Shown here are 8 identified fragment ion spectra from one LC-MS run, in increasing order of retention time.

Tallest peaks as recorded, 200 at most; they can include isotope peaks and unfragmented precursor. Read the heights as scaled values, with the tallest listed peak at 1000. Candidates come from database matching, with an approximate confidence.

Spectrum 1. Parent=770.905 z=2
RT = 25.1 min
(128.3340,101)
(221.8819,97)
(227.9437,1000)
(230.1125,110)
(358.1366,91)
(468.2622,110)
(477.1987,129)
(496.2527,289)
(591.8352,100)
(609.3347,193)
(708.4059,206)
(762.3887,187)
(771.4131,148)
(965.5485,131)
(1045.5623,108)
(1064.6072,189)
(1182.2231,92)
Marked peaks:
496.2527 → b(5)
708.4059 → b(7)
609.3347 → b(6)
1064.6072 → b(10)
762.3887 → prec-NH3++
965.5485 → b(9)
477.1987 → y(4)
230.1125 → TQ internal
1045.5623 → y(9)
358.1366 → y(3)-H2O
Likeliest peptide: VTSHAIVKEVTQND
Posterior probability: 90%

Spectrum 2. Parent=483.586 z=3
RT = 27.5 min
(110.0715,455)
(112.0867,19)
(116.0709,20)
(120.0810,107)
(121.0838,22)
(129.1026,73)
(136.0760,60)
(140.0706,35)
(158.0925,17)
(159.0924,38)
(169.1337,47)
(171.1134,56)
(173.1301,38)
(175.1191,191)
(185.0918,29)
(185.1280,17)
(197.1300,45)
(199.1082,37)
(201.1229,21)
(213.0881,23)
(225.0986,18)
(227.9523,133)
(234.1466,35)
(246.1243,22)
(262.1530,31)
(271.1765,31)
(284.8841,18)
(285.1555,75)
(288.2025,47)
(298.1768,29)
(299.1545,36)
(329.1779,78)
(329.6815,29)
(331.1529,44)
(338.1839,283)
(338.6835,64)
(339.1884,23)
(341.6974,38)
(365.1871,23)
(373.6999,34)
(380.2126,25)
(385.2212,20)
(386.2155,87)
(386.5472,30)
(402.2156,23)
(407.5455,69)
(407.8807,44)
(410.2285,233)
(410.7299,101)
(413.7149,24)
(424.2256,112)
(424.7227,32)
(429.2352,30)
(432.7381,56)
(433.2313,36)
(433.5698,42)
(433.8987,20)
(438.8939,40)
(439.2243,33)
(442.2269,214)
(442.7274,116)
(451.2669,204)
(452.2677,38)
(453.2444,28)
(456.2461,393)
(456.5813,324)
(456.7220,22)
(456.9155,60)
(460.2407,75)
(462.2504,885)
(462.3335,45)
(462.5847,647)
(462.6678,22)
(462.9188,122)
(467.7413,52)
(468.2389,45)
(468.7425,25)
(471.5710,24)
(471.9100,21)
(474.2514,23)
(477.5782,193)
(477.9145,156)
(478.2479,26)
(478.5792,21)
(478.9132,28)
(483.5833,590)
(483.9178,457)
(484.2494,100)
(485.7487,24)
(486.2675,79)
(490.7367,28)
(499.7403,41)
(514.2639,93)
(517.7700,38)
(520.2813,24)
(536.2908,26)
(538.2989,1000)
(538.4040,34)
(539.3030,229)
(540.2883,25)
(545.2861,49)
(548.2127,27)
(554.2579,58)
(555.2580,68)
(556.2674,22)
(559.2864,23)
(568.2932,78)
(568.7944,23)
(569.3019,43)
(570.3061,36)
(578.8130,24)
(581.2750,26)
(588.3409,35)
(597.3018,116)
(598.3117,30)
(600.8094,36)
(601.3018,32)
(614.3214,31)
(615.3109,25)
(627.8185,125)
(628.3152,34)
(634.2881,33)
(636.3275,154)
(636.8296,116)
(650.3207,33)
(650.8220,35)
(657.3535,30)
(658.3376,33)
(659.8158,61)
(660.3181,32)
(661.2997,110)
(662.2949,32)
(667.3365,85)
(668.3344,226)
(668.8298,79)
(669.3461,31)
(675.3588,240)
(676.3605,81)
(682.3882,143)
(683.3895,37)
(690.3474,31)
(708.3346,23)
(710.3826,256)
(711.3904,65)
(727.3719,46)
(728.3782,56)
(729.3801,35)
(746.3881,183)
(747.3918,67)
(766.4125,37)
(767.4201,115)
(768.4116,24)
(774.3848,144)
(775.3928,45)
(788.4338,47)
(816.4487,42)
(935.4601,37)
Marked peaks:
538.2989 → y(4)
462.2504 → prec-CH4SO+++
462.5847 → prec-CH4SO+++ iso1
483.5833 → prec+++
483.9178 → prec+++ iso1
110.0715 → H immonium
338.1839 → y(5)++
710.3826 → b(6)-CH4SO
675.3588 → y(5)
539.3030 → y(4) iso1
668.3344 → y(10)++
451.2669 → y(3)
477.5782 → prec-H2O+++
175.1191 → y(1)
746.3881 → a(6)
477.9145 → prec-H2O+++ iso1
636.3275 → y(10)-CH4SO++
774.3848 → b(6)
462.9188 → prec-CH4SO+++ iso2
636.8296 → y(10)-CH4SO++ iso1
597.3018 → b(5)-CH4SO
661.2997 → b(5)
484.2494 → prec+++ iso2
514.2639 → b(4)
386.2155 → y(6)-NH3++
676.3605 → y(5) iso1
486.2675 → a(4)
668.8298 → y(10)++ iso1
329.1779 → y(5)-H2O++
407.5455 → y(9)+++
747.3918 → a(6) iso1
711.3904 → b(6)-CH4SO iso1
338.6835 → y(5)++ iso1
659.8158 → y(10)-NH3++
136.0760 → Y immonium
288.2025 → y(2)
788.4338 → y(6)
775.3928 → b(6) iso1
407.8807 → y(9)+++ iso1
331.1529 → b(5)++
499.7403 → b(8)++
452.2677 → y(3) iso1
658.3376 → y(5)-NH3
660.3181 → y(10)-NH3++ iso1
271.1765 → y(2)-NH3
657.3535 → y(5)-H2O
329.6815 → y(5)-H2O++ iso1
490.7367 → b(8)-H2O++
548.2127 → DREM[Oxidation] internal
478.2479 → prec-H2O+++ iso2
581.2750 → b(9)++
520.2813 → y(4)-H2O
339.1884 → y(5)++ iso2
478.5792 → prec-H2O+++ iso3
201.1229 → a(2)
385.2212 → b(3)
112.0867 → R-NH3 immonium
225.0986 → HS internal
158.0925 → y(1)-NH3
Likeliest peptide: IDREM[Oxidation]LHSYLR
Posterior probability: 90%

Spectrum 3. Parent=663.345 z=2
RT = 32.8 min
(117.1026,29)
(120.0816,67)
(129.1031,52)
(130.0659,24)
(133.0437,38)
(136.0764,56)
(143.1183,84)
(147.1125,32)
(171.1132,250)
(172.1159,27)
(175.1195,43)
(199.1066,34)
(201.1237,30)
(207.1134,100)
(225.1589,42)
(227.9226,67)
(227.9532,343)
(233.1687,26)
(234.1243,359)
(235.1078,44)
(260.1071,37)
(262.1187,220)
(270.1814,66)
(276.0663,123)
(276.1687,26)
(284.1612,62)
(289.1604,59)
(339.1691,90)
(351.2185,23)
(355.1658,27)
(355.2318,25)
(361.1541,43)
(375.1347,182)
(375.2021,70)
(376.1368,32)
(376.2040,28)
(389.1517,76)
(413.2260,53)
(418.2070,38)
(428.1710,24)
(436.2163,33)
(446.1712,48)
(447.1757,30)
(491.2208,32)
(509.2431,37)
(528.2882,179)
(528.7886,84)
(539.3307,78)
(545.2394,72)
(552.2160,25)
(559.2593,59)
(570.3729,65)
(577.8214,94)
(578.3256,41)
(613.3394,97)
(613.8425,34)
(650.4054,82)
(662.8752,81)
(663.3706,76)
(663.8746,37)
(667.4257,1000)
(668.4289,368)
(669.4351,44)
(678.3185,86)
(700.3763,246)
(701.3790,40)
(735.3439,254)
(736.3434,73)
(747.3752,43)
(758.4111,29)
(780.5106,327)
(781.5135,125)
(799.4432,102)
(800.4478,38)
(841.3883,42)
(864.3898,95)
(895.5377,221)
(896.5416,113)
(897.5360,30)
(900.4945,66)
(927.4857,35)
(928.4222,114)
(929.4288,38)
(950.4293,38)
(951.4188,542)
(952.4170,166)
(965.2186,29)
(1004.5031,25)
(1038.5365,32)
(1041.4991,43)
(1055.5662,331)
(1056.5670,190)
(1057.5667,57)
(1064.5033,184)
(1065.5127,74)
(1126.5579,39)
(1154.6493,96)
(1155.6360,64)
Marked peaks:
700.3763 → y(6)
799.4432 → y(7)
207.1134 → b(2)-H2O
613.3394 → y(5)
339.1691 → b(3)
900.4945 → y(8)
413.2260 → y(3)
175.1195 → y(1)
701.3790 → y(6) iso1
800.4478 → y(7) iso1
509.2431 → b(5)-H2O
276.1687 → y(2)
Likeliest peptide: [Gln->pyro-Glu]-QLNSTVSSLHTR
Posterior probability: 90%
Looks chimeric with: VAVC[Carbamidomethyl]DIPPRGLK/2 at m/z 662.87, with y(1) 147.1125, b(2) 171.1132, b(3) 270.1814, b(5) 545.2394, y(5) 570.3729, y(6) 667.4257, y(7) 780.5106, y(8) 895.5377, y(9) 1055.5662

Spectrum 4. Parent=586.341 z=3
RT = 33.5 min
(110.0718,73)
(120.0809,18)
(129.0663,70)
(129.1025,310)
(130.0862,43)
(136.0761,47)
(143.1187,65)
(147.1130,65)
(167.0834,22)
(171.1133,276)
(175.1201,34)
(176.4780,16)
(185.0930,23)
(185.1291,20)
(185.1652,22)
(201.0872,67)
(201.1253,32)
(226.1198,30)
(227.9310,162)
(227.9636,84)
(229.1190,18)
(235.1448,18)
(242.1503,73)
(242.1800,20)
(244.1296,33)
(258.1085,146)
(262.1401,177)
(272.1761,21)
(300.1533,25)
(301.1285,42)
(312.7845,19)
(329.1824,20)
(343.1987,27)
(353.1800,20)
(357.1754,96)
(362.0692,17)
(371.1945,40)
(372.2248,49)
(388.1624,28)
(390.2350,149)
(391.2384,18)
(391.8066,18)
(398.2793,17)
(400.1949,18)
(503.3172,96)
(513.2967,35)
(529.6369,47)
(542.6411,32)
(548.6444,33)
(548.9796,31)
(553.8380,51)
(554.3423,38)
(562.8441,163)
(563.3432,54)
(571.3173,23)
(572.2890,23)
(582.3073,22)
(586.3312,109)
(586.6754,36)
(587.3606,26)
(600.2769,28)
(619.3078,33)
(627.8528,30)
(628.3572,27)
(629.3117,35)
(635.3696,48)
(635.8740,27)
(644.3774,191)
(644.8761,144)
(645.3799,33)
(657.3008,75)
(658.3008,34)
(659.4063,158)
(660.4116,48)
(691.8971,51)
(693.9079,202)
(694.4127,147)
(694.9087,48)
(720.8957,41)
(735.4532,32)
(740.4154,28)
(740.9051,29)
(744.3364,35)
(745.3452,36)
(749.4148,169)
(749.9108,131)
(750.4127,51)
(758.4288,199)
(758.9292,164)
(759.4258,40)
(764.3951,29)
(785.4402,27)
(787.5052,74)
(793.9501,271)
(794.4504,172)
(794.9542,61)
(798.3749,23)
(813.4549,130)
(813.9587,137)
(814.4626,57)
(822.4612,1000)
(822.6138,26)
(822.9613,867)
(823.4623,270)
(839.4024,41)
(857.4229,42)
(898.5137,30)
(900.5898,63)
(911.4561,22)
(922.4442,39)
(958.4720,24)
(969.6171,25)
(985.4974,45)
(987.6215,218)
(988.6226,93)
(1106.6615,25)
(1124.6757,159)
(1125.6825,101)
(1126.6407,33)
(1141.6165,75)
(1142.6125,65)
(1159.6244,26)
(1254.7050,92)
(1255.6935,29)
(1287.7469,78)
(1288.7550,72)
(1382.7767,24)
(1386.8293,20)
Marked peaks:
822.4612 → y(15)++
822.9613 → y(15)++ iso1
129.1025 → y(1)-H2O
171.1133 → b(2)
793.9501 → y(14)++
823.4623 → y(15)++ iso2
987.6215 → y(9)
693.9079 → y(12)++
758.4288 → y(13)++
644.3774 → y(11)++
262.1401 → y(2)
794.4504 → y(14)++ iso1
758.9292 → y(13)++ iso1
562.8441 → y(10)++
1124.6757 → y(10)
659.4063 → y(6)
390.2350 → y(3)
694.4127 → y(12)++ iso1
258.1085 → GAE internal
644.8761 → y(11)++ iso1
813.9587 → y(15)-H2O++ iso1
813.4549 → y(15)-H2O++
1125.6825 → y(10) iso1
357.1754 → GAEV internal
503.3172 → y(4)
988.6226 → y(9) iso1
1287.7469 → y(11)
787.5052 → y(7)
110.0718 → H immonium
242.1503 → b(3)
1288.7550 → y(11) iso1
129.0663 → GA internal
201.0872 → AE internal
143.1187 → a(2)
147.1130 → y(1)
900.5898 → y(8)
794.9542 → y(14)++ iso2
814.4626 → y(15)-H2O++ iso2
563.3432 → y(10)++ iso1
553.8380 → y(10)-H2O++
372.2248 → y(3)-H2O
635.3696 → y(11)-H2O++
660.4116 → y(6) iso1
694.9087 → y(12)++ iso2
136.0761 → Y immonium
529.6369 → y(14)+++
130.0862 → y(1)-NH3
301.1285 → YH internal
857.4229 → b(8)
839.4024 → b(8)-H2O
759.4258 → y(13)++ iso2
371.1945 → b(4)
554.3423 → y(10)-H2O++ iso1
548.6444 → y(15)+++
244.1296 → y(2)-H2O
645.3799 → y(11)++ iso2
201.1253 → SL internal
548.9796 → y(15)+++ iso1
627.8528 → b(12)++
388.1624 → YHS internal
628.3572 → b(12)++ iso1
635.8740 → y(11)-H2O++ iso1
785.4402 → y(14)-NH3++
343.1987 → a(4)
300.1533 → AEV internal
1106.6615 → y(10)-H2O
969.6171 → y(9)-H2O
1386.8293 → y(12)
353.1800 → b(4)-H2O
229.1190 → EV internal
391.2384 → y(3) iso1
398.2793 → LKGV internal
Likeliest peptide: IGAEVYHSLKGVIKDK
Posterior probability: 99%

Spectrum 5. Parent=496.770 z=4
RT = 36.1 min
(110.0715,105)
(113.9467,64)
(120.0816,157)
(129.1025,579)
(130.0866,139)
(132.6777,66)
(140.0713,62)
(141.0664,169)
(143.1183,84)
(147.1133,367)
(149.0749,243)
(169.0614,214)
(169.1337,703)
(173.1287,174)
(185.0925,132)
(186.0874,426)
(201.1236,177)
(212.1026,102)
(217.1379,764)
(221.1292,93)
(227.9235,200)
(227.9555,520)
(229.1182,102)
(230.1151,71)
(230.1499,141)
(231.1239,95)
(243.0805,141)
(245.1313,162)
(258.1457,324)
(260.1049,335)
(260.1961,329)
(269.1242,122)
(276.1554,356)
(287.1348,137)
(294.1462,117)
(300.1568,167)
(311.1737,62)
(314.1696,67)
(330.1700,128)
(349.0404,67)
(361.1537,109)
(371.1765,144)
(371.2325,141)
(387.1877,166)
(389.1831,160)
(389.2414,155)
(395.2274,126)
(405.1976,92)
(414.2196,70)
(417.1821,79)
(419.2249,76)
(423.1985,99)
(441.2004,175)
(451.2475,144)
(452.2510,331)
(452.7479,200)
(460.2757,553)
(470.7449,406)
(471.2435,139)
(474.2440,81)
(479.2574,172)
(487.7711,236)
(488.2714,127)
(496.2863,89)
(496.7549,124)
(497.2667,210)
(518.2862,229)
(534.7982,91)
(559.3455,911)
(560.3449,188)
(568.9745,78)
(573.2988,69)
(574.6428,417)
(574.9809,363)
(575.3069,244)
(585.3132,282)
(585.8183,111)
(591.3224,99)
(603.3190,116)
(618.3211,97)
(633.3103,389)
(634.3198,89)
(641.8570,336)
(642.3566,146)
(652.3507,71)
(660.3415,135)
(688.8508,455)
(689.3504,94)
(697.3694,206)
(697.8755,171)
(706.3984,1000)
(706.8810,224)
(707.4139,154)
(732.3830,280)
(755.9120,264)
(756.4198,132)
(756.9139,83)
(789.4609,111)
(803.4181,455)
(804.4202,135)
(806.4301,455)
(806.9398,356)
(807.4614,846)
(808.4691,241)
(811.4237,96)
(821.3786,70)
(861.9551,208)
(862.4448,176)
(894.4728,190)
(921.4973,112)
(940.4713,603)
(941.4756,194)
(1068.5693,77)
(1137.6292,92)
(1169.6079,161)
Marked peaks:
217.1379 → a(2)
940.4713 → y(8)
129.1025 → y(1)-H2O
803.4181 → y(7)
806.4301 → y(14)++
470.7449 → y(8)++
633.3103 → y(5)
147.1133 → y(1)
276.1554 → y(2)
641.8570 → y(11)++
258.1457 → y(2)-H2O
585.3132 → y(10)++
732.3830 → y(6)
755.9120 → y(13)++
518.2862 → y(4)
861.9551 → y(15)-NH3++
697.3694 → y(12)-H2O++
941.4756 → y(8) iso1
697.8755 → y(12)-H2O++ iso1
387.1877 → y(3)-H2O
245.1313 → b(2)
1169.6079 → y(10)
642.3566 → y(11)++ iso1
451.2475 → b(12)+++
130.0866 → y(1)-NH3
471.2435 → y(8)++ iso1
804.4202 → y(7) iso1
756.4198 → y(13)++ iso1
585.8183 → y(10)++ iso1
361.1537 → MQT internal
110.0715 → H immonium
423.1985 → HAVD internal
591.3224 → b(10)++
618.3211 → b(11)-NH3++
405.1976 → y(3)
534.7982 → y(9)++
474.2440 → b(4)
1068.5693 → y(9)
573.2988 → b(5)
314.1696 → y(8)+++
Likeliest peptide: IMQTVEITKHAVDIEEK
Posterior probability: 90%
Looks chimeric with: ANTFVAELK/2 at m/z 496.78, with b(2) 186.0874, y(2) 260.1961, b(3) 287.1348, y(3) 389.2414, y(4) 460.2757, y(5) 559.3455, y(7) 807.4614

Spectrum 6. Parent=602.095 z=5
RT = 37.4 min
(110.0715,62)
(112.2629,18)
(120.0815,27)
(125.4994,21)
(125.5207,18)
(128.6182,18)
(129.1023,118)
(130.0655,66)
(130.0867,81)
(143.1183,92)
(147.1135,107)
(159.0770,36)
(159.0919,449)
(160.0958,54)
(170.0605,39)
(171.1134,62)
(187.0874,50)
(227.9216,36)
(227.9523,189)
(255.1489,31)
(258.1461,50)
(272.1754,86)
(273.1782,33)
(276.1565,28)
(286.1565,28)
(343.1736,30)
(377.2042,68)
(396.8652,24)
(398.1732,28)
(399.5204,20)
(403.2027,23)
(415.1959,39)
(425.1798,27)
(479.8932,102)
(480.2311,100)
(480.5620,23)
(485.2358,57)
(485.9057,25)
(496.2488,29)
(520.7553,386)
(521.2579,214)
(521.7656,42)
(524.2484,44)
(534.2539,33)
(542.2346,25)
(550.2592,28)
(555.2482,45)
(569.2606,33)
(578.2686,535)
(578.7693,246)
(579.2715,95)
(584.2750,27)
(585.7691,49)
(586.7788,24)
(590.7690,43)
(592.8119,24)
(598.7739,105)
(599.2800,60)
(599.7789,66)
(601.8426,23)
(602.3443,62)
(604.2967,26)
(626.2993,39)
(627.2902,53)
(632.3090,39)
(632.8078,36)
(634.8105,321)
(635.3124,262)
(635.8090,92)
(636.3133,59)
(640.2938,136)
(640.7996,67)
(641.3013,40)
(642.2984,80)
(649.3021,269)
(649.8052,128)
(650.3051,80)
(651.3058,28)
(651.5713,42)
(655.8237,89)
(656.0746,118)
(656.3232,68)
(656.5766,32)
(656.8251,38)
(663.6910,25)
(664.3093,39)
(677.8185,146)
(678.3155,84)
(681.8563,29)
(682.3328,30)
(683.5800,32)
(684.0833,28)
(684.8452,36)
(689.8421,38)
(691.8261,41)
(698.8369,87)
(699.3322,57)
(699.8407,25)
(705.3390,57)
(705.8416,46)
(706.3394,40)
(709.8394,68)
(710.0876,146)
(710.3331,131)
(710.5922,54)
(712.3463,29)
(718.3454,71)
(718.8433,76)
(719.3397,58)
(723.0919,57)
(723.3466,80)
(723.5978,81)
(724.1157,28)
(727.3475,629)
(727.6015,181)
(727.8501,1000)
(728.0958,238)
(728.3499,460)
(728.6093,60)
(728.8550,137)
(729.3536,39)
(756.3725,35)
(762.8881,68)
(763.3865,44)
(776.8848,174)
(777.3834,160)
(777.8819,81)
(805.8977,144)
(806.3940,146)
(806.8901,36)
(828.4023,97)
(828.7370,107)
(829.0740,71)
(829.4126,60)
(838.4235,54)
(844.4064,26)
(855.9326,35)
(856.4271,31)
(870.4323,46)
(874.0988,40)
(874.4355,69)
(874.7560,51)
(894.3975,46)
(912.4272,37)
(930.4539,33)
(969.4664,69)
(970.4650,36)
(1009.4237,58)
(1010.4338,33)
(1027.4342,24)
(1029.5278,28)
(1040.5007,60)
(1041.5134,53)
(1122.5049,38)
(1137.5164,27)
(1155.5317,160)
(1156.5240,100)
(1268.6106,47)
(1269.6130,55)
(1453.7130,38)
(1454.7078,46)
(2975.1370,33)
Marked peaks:
727.8501 → y(12)++
727.3475 → b(14)++
578.2686 → y(10)++
728.3499 → y(12)++ iso1
159.0919 → W immonium
520.7553 → y(9)++
634.8105 → y(11)++
649.3021 → b(12)++
635.3124 → y(11)++ iso1
578.7693 → y(10)++ iso1
521.2579 → y(9)++ iso1
776.8848 → b(15)++
777.3834 → b(15)++ iso1
1155.5317 → y(10)
806.3940 → y(14)++ iso1
805.8977 → y(14)++
728.8550 → y(12)++ iso2
640.2938 → b(12)-H2O++
649.8052 → b(12)++ iso1
129.1023 → y(1)-H2O
828.7370 → y(22)+++ iso1
147.1135 → y(1)
598.7739 → b(11)++
828.4023 → y(22)+++
579.2715 → y(10)++ iso2
143.1183 → a(2)
635.8090 → y(11)++ iso2
698.8369 → b(13)++
777.8819 → b(15)++ iso2
130.0867 → y(1)-NH3
650.3051 → b(12)++ iso2
718.8433 → b(14)-NH3++
829.0740 → y(22)+++ iso2
718.3454 → b(14)-H2O++
969.4664 → y(8)
874.4355 → y(23)+++ iso1
377.2042 → y(3)
640.7996 → b(12)-H2O++ iso1
130.0655 → y(2)-NH3++
599.7789 → b(11)++ iso2
110.0715 → H immonium
171.1134 → b(2)
599.2800 → b(11)++ iso1
829.4126 → y(22)+++ iso3
1040.5007 → y(9)
636.3133 → y(11)++ iso3
719.3397 → b(14)-NH3++ iso1
699.3322 → b(13)++ iso1
485.2358 → y(8)++
1269.6130 → y(11) iso1
838.4235 → b(8)
160.0958 → W immonium iso1
258.1461 → b(3)
1268.6106 → y(11)
1454.7078 → y(12)
524.2484 → b(5)
641.3013 → b(12)-H2O++ iso2
874.0988 → y(23)+++
626.2993 → y(11)-NH3++
729.3536 → y(12)++ iso3
664.3093 → b(7)-H2O
415.1959 → WID internal
806.8901 → y(14)++ iso2
970.4650 → y(8) iso1
159.0770 → AS internal
569.2606 → y(10)-H2O++
286.1565 → VW internal
276.1565 → y(2)
425.1798 → ASEH internal
1137.5164 → y(10)-H2O
399.5204 → b(11)+++
Likeliest peptide: VASEHSARPTC[Carbamidomethyl]TVGVWIDAGSRYETEK
Posterior probability: 99%

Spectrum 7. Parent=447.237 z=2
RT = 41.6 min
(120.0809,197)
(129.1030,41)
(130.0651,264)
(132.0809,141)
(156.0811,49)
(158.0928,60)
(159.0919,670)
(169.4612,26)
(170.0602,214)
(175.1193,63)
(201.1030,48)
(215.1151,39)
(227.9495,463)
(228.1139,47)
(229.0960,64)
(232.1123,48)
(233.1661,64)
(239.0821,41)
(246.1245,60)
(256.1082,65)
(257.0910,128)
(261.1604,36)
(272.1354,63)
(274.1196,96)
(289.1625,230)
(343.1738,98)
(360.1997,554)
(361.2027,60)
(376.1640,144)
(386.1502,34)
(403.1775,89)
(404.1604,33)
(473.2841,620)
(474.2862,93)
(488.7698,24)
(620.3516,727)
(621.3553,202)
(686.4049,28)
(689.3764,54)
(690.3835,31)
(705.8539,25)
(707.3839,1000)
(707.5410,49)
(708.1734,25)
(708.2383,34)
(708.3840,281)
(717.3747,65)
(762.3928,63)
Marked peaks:
707.3839 → y(7)
620.3516 → y(6)
159.0919 → W immonium
473.2841 → y(5)
360.1997 → y(4)
289.1625 → y(3)
621.3553 → y(6) iso1
120.0809 → F immonium
343.1738 → y(4)-NH3
274.1196 → b(2)
474.2862 → y(5) iso1
403.1775 → b(3)-H2O
256.1082 → b(2)-H2O
233.1661 → FL-CO internal
272.1354 → y(3)-NH3
175.1193 → y(1)
158.0928 → y(1)-NH3
361.2027 → y(4) iso1
246.1245 → a(2)
689.3764 → y(7)-H2O
215.1151 → y(2)-NH3
261.1604 → FL internal
690.3835 → y(7)-H2O iso1
Likeliest peptide: WSFLAGGR
Posterior probability: 99%

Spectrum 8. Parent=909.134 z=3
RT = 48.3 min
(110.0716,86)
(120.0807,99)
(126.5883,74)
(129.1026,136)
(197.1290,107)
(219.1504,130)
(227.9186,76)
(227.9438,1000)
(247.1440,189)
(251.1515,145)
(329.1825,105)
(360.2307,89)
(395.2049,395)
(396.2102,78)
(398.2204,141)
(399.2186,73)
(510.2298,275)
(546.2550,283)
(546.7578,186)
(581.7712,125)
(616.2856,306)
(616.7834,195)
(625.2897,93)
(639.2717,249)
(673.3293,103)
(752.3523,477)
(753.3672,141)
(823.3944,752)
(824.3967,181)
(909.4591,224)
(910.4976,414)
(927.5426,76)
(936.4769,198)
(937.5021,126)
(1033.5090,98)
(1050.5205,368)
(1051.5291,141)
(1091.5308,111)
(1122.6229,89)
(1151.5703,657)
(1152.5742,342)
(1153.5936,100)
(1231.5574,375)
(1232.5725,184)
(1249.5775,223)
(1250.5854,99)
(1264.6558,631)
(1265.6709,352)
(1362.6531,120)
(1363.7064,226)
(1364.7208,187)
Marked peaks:
823.3944 → y(7)
1151.5703 → y(10)
1264.6558 → y(11)
752.3523 → y(6)
395.2049 → y(3)
1231.5574 → b(12)-H2O
1050.5205 → y(9)
1152.5742 → y(10) iso1
616.2856 → b(12)-H2O++
546.2550 → b(10)++
510.2298 → y(4)
639.2717 → y(5)
1363.7064 → y(12)
1249.5775 → b(12)
936.4769 → y(8)
616.7834 → b(12)-H2O++ iso1
247.1440 → b(2)
1364.7208 → y(12) iso1
546.7578 → b(10)++ iso1
824.3967 → y(7) iso1
1051.5291 → y(9) iso1
219.1504 → a(2)
581.7712 → b(11)++
1362.6531 → b(13)
329.1825 → ITN internal
1250.5854 → b(12) iso1
120.0807 → F immonium
1033.5090 → y(19)++
625.2897 → b(12)++
360.2307 → b(3)
396.2102 → y(3) iso1
Likeliest peptide: VFLKGDSDNDASLVITNLALEDYGR
Posterior probability: 99%

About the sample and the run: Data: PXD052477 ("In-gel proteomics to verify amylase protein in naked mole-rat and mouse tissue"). The study's record names Mus musculus and Heterocephalus glaber. Experimental condition: extract: in-gel tryptic digest. Protease used: trypsin. The mass spectrometer used was Orbitrap Exploris 480, with HCD as the fragmentation method.